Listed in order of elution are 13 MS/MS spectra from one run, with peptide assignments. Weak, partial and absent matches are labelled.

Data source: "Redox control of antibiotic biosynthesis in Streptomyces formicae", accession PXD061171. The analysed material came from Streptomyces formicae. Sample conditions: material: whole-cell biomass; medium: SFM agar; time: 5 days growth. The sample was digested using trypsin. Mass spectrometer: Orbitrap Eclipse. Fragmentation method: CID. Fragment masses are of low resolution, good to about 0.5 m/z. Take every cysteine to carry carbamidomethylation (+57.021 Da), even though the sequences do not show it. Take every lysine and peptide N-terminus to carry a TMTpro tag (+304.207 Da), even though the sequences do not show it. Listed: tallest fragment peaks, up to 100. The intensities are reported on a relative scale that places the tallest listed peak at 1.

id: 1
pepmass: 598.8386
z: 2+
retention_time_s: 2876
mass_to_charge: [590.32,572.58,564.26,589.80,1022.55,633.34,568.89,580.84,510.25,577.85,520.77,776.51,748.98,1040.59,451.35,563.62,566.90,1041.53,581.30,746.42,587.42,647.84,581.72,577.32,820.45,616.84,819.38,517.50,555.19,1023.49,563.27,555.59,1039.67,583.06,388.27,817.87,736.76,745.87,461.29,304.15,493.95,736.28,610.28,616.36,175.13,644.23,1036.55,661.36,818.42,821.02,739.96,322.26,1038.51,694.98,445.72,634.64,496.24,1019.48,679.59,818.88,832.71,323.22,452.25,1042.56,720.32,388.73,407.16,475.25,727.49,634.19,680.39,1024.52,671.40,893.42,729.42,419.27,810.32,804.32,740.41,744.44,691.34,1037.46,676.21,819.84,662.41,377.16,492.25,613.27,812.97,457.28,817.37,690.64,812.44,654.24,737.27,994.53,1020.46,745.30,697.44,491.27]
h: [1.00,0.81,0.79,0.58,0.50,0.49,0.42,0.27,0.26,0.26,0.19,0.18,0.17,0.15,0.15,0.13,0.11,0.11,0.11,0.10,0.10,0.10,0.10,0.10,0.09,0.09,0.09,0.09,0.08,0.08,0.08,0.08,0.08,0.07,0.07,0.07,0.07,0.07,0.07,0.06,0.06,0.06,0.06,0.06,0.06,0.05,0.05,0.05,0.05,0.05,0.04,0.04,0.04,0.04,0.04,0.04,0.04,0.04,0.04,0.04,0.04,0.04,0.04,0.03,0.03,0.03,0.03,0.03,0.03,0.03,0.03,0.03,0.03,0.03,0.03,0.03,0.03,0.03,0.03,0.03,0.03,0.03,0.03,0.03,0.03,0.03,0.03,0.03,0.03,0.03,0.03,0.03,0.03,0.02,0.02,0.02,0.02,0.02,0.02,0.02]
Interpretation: RGDIFER - almost certain
Fragment annotation: 564.26: y4+, 589.80: precursor-H2O++, 1022.55: b6+, 633.34: b3+, 451.35: y3+, 746.42: b4+, 1023.49: b6+ M+1, 461.29: b1+, 304.15: y2+, 736.28: y6+, 616.36: b3-NH3+, 175.13: y1+, 661.36: y5-H2O+, 452.25: y3+ M+1, 634.19: b3+ M+1, 893.42: b5+, 729.42: b4-NH3+

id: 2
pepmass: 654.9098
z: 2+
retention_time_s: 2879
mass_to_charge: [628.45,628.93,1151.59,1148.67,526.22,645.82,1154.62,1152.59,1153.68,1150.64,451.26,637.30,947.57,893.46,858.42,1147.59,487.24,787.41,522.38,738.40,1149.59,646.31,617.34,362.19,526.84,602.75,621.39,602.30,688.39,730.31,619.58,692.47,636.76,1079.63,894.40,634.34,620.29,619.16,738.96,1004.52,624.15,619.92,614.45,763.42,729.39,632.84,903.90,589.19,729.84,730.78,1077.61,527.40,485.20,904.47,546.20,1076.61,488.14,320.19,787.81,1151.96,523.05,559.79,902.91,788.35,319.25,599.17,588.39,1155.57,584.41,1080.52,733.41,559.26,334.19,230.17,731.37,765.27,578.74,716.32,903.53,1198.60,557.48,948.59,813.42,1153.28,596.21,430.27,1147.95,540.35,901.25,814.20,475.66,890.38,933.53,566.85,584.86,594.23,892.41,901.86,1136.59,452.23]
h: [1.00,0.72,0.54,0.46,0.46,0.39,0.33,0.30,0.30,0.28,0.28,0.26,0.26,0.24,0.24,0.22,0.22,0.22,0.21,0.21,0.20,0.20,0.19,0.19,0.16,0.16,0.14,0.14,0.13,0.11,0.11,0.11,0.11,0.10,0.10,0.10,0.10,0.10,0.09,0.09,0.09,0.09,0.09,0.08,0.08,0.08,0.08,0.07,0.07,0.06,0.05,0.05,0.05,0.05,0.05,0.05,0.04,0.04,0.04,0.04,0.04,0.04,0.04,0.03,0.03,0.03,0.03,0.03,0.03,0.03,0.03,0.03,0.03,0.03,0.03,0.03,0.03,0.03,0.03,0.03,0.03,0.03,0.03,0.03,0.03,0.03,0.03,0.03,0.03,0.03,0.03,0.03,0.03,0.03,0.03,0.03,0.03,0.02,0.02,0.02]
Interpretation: GPSAAVAK - almost certain
Fragment annotation: 645.82: precursor-H2O++, 451.26: y1+, 947.57: y7+, 858.42: b7+, 787.41: b6+, 522.38: y2+, 617.34: b4+, 362.19: b1+, 621.39: y3+, 688.39: b5+, 692.47: y4+, 763.42: y5+, 546.20: b3+, 334.19: a1+, 948.59: y7+ M+1, 452.23: y1+ M+1

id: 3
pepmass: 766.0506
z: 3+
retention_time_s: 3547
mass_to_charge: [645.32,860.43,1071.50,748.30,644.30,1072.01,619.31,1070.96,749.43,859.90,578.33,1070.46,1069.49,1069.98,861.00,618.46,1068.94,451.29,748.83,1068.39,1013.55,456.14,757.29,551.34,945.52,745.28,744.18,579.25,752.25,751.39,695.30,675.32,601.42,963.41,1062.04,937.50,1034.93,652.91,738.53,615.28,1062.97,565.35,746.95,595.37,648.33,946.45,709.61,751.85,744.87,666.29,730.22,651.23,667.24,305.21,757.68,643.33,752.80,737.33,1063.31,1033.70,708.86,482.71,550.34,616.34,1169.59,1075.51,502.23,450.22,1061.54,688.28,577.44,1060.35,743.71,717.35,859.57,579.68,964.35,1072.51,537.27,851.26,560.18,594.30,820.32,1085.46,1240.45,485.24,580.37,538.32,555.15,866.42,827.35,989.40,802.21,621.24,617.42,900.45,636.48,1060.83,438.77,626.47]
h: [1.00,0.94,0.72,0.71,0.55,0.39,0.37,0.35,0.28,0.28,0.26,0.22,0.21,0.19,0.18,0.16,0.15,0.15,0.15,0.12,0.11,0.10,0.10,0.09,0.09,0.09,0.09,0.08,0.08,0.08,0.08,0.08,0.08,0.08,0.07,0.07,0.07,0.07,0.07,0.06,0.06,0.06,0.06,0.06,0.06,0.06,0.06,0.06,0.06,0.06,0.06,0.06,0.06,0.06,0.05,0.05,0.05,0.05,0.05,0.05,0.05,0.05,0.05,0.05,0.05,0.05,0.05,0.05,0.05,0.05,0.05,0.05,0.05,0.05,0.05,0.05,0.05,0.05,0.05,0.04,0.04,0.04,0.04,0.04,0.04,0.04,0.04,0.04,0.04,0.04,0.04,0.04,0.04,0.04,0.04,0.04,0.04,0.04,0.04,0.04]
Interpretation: TGDGPSYEELVETEGRPR - highly likely
Fragment annotation: 859.90: y15++, 578.33: b3+, 579.25: b3+ M+1, 550.34: a3+, 1240.45: b9+, 485.24: y4+

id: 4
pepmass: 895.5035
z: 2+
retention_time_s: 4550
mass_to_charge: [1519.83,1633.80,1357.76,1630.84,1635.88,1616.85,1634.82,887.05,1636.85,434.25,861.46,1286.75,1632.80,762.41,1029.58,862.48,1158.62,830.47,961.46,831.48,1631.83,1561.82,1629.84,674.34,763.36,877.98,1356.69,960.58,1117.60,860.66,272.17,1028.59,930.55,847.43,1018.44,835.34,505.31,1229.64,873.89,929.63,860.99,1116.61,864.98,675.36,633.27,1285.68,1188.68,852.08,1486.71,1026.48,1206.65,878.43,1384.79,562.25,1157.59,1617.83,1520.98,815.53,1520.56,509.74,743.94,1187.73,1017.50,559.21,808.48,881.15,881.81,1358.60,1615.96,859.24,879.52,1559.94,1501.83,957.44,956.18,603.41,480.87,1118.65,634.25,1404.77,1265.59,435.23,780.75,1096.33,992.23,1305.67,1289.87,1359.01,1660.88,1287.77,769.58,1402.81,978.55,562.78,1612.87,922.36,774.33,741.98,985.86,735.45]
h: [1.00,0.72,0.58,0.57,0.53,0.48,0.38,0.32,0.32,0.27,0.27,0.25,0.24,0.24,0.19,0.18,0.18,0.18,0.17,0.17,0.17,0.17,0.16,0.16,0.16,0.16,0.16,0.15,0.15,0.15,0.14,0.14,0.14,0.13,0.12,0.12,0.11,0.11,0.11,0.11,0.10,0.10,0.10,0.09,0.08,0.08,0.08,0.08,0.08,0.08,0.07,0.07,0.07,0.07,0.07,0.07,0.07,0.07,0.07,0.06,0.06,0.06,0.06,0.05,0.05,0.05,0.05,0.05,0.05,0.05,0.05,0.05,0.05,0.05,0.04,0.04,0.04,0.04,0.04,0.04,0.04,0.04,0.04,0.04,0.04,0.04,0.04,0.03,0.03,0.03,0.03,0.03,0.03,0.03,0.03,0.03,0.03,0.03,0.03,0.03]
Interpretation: EAGAEVVGVATIVDR - almost certain
Fragment annotation: 434.25: b1+, 861.46: b6+, 762.41: b5+, 862.48: b6+ M+1, 830.47: y8+, 674.34: y6+, 1356.69: y14+, 960.58: b7+, 272.17: y2-H2O+, 1028.59: y10+, 505.31: b2+, 929.63: y9+, 1116.61: b9+, 675.36: y6+ M+1, 633.27: b4+, 1285.68: y13+, 562.25: b3+, 1157.59: y11+, 1187.73: b10+, 1017.50: b8+, 1615.96: b14+, 603.41: y5+, 634.25: b4+ M+1, 435.23: b1+ M+1

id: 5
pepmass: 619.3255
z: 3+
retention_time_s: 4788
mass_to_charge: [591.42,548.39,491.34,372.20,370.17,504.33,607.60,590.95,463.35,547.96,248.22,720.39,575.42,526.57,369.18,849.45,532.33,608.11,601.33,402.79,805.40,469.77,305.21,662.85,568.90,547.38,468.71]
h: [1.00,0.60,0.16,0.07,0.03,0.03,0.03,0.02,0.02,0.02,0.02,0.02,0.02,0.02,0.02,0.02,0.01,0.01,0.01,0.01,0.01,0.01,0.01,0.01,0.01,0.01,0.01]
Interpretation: LAFSVNAETWNGSR - about even
Fragment annotation: 504.33: b7++

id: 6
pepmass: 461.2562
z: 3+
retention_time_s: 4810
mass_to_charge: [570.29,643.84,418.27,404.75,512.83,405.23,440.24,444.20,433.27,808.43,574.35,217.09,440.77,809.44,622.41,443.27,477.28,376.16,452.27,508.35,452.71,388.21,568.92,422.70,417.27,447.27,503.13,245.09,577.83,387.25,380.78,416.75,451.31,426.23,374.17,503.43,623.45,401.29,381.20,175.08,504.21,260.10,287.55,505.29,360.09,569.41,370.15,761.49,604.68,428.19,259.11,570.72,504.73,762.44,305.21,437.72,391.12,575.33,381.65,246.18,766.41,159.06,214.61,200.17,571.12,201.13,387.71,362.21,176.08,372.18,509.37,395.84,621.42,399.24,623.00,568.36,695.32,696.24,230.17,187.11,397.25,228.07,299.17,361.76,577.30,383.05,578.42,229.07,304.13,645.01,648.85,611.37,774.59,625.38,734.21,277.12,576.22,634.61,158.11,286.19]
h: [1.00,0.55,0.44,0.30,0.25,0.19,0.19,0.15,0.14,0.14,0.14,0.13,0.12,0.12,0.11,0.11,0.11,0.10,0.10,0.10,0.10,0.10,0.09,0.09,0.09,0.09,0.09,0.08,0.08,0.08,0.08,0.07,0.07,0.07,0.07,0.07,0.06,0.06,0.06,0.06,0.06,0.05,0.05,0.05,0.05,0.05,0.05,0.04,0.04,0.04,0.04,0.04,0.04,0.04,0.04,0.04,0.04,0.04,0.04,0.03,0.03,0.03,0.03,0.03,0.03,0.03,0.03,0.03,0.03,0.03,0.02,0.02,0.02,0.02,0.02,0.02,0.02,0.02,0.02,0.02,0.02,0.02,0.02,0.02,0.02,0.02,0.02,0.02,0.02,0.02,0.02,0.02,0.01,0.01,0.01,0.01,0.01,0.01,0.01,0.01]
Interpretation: LGFWAEQAR - highly likely
Fragment annotation: 418.27: b1+, 404.75: b4++, 440.24: b5++, 808.43: b4+, 574.35: y5+, 622.41: b3+, 568.92: b7++, 447.27: a2+, 503.13: y4+, 380.78: y6++, 374.17: y3+, 175.08: y1+, 575.33: y5+ M+1, 159.06: immonium W

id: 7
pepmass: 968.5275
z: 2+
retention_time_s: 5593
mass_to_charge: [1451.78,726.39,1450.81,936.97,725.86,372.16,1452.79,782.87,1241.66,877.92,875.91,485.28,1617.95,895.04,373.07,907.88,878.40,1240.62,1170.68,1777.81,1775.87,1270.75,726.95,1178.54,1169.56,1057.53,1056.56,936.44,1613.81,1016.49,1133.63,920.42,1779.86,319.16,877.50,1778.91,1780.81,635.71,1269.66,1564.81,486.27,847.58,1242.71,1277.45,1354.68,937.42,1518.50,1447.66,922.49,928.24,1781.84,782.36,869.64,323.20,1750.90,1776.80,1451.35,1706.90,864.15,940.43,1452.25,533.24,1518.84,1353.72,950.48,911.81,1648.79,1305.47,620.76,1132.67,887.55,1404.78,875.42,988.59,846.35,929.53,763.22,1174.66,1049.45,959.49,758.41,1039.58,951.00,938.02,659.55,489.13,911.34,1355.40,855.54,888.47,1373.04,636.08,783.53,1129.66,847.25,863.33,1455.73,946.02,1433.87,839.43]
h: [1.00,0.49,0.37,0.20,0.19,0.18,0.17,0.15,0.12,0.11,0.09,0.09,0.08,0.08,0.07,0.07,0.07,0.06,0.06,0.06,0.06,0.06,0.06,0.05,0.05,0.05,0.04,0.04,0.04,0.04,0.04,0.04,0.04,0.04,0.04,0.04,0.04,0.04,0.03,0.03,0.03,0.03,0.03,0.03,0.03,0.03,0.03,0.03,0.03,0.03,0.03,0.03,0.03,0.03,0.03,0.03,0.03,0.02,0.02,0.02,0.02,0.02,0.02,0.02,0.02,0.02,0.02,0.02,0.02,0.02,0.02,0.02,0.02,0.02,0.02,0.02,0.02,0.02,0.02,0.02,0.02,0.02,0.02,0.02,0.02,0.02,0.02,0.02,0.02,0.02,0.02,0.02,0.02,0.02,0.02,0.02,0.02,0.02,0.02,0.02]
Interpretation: LAGLVEEPVAYWER - highly likely
Fragment annotation: 1178.54: y9+, 1016.49: b7+, 920.42: y7+, 1447.66: y12+, 869.64: b6-H2O+, 1518.84: y13+, 887.55: b6+, 988.59: a7+

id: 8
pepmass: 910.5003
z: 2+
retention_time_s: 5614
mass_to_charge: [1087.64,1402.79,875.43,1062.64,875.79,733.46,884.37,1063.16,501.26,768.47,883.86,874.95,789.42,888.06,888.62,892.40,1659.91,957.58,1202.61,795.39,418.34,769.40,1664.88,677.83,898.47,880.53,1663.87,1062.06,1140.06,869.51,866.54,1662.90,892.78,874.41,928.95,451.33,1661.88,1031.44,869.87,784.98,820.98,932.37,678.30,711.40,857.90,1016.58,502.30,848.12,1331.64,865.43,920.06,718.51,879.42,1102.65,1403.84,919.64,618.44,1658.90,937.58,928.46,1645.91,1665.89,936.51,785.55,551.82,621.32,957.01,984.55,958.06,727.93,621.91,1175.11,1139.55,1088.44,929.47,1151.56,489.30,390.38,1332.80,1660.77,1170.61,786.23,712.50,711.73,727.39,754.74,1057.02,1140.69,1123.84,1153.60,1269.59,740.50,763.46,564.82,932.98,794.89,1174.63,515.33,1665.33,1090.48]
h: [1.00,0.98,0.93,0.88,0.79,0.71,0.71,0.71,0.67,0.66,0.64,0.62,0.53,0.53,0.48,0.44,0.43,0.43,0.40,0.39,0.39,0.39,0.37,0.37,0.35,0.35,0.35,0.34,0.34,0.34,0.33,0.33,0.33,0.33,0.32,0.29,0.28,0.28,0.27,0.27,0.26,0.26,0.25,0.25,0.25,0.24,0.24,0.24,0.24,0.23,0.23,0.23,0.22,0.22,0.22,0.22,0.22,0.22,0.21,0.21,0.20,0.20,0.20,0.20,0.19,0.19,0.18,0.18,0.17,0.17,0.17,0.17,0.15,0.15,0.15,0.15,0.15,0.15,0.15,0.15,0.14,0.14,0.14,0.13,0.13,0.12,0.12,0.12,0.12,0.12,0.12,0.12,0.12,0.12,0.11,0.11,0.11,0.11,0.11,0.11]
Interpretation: IAEDAGAVAVMALER - almost certain
Fragment annotation: 1087.64: y11+, 1402.79: y14+, 733.46: b4+, 789.42: y7+, 888.62: y8+, 1202.61: y12+, 418.34: b1+, 1031.44: b8+, 932.37: b7+, 1016.58: y10+, 1331.64: y13+, 718.51: y6+, 1102.65: b9+, 618.44: b3+, 1645.91: b14+, 489.30: b2+, 390.38: a1+

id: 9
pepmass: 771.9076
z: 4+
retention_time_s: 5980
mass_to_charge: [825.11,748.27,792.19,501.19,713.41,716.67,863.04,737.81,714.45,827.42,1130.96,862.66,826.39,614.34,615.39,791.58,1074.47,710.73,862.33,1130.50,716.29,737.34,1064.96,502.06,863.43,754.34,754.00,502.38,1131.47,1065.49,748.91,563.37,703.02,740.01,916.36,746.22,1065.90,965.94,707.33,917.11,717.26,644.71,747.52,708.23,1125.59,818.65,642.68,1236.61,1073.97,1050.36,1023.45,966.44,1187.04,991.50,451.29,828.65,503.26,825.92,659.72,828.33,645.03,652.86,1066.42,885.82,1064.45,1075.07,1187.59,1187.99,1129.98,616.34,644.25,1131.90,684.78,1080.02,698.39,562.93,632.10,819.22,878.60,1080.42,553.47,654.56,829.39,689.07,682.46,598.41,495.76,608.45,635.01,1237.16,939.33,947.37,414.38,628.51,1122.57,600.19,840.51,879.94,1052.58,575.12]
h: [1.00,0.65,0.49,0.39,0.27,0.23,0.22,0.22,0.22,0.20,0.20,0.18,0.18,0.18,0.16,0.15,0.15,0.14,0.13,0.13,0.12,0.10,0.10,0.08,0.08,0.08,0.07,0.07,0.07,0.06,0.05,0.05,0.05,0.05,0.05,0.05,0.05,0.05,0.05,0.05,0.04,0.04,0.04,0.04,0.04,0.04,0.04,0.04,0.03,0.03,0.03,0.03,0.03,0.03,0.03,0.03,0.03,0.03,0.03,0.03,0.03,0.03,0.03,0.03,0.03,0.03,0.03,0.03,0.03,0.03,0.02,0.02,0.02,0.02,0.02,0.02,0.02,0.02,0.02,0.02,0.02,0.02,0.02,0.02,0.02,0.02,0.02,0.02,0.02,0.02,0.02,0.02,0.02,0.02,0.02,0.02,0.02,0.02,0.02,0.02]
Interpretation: ANQAEDGIAELREEVDTLIVIPNDR - highly likely
Fragment annotation: 748.27: y13-H2O++ or y13-NH3++, 501.19: y4+, 713.41: y6+, 826.39: y7+, 614.34: y5+, 1130.50: b18++, 1064.96: b17-NH3++ or b17-H2O++, 502.06: y4+ M+1

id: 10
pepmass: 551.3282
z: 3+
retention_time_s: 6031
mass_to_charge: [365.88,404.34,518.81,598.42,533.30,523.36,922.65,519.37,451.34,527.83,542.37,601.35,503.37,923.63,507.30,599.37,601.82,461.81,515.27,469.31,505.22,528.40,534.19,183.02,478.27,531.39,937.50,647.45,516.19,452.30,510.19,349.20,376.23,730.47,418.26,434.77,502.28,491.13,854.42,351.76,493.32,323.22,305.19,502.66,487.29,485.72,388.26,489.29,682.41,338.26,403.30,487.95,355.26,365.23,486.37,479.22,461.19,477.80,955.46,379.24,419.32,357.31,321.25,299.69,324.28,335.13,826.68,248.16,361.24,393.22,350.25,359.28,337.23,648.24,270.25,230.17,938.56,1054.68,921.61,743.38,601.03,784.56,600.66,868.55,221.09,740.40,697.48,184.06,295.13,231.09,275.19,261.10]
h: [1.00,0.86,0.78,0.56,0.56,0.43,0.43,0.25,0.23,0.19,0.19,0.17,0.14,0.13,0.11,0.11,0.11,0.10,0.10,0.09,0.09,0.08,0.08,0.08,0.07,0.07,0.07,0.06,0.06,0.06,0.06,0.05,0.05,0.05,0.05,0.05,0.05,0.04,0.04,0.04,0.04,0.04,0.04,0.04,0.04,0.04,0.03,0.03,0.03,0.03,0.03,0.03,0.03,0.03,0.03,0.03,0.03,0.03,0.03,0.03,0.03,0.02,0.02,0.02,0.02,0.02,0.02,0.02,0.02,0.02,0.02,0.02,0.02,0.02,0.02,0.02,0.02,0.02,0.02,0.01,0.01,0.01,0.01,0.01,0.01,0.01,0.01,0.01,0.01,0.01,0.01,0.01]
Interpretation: YTLWSVFK - almost certain
Fragment annotation: 518.81: b6-H2O++, 598.42: y2+, 533.30: y6-H2O++, 451.34: y1+, 527.83: b6++, 542.37: y6++, 601.35: b7++, 599.37: y2+ M+1, 469.31: b5-H2O++, 478.27: b5++, 452.30: y1+ M+1, 434.77: b4++, 682.41: b3+, 955.46: b5+

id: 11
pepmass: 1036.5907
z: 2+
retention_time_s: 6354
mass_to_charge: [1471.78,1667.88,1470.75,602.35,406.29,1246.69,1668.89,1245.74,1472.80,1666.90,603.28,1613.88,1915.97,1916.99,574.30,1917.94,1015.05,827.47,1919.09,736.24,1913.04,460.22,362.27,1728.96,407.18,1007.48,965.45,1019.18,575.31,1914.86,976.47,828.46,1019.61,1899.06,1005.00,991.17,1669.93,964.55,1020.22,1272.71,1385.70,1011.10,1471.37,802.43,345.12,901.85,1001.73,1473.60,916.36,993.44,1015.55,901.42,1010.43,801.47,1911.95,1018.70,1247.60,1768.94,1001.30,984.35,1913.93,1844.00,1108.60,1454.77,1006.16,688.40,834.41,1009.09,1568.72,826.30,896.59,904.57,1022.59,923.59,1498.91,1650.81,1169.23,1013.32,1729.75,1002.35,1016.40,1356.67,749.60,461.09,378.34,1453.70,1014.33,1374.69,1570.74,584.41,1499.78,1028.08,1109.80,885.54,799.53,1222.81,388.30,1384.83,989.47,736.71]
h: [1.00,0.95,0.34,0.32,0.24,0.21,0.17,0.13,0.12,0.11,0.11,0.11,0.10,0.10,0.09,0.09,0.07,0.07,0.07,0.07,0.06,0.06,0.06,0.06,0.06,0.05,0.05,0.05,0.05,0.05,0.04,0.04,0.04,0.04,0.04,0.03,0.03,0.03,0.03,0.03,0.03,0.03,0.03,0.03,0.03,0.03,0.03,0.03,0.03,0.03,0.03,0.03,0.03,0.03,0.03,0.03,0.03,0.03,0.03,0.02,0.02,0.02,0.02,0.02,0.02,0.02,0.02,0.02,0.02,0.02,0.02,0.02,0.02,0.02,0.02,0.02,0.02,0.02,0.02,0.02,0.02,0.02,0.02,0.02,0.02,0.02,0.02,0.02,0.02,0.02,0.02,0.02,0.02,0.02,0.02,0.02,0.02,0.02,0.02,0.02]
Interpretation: TPVPQPLAYLIDDVAR - almost certain
Fragment annotation: 1470.75: y13+, 602.35: b3+, 406.29: b1+, 1245.74: y11+, 1666.90: y15+, 603.28: b3+ M+1, 574.30: a3+, 827.47: b5+, 460.22: y4+, 407.18: b1+ M+1, 828.46: b5+ M+1, 1019.61: b7-H2O+, 964.55: y8+, 345.12: y3+, 801.47: y7+, 1108.60: b8+, 688.40: y6+, 896.59: a6+, 461.09: y4+ M+1, 1109.80: b8+ M+1, 1384.83: b10+

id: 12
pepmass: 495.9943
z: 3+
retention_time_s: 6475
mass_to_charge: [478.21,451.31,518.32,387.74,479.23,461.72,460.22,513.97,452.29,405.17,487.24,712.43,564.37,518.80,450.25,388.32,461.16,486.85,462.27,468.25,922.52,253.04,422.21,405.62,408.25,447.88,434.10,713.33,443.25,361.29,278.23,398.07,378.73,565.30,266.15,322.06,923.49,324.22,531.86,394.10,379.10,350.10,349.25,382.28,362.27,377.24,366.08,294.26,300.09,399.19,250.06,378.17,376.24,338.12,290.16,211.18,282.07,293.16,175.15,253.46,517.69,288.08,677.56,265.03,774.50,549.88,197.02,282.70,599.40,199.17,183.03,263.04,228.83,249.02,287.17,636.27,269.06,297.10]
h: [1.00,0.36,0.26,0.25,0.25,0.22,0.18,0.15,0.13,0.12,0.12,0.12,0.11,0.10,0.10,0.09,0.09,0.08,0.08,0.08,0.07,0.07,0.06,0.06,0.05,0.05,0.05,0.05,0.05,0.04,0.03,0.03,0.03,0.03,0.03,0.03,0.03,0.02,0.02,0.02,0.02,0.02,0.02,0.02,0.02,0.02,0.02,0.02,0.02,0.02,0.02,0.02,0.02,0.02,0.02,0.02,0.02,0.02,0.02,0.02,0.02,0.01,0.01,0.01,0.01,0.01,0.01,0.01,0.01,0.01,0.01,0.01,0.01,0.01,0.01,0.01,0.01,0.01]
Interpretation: FFLPLLK - almost certain
Fragment annotation: 451.31: y1+, 387.74: y4++, 461.72: b5++, 405.17: b4++, 712.43: b3+, 564.37: y2+, 518.80: b6++, 922.52: b5+, 713.33: b3+ M+1, 565.30: y2+ M+1, 923.49: b5+ M+1

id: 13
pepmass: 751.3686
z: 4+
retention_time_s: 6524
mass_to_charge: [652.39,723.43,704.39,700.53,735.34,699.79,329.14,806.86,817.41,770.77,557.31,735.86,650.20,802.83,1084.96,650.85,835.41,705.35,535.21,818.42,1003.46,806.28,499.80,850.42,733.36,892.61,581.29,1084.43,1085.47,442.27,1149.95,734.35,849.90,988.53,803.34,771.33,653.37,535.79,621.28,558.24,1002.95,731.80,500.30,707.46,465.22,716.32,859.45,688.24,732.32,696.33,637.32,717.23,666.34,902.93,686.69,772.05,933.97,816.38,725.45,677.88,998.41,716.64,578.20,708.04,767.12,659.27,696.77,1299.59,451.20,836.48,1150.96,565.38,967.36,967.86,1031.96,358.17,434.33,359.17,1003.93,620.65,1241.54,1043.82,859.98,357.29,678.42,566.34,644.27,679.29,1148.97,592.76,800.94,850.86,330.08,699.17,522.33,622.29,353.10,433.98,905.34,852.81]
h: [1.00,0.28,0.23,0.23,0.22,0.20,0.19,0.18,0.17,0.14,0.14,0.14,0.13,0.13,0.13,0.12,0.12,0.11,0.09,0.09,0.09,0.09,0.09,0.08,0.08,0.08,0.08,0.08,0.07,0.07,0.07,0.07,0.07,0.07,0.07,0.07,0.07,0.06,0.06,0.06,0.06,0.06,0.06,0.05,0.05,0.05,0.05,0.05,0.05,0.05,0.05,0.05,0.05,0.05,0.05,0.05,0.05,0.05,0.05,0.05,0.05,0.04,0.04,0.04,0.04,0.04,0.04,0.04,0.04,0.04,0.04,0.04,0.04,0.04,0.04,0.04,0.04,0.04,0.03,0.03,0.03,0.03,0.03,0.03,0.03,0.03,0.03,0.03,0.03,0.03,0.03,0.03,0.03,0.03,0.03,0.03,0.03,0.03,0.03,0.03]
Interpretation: CLEQYADDVAAASWDSVIFDLPGR - almost certain
Fragment annotation: 704.39: y6+, 735.34: b10++, 699.79: b9++, 329.14: y3+, 806.86: b12++, 817.41: y7+, 557.31: y5+, 802.83: y15++, 835.41: b4+, 705.35: y6+ M+1, 535.21: b6++, 818.42: y7+ M+1, 499.80: b5++, 442.27: y4+, 558.24: y5+ M+1, 1002.95: y19++, 731.80: y13++, 465.22: b1+, 696.33: y12++, 998.41: b5+, 1299.59: b8+, 836.48: b4+ M+1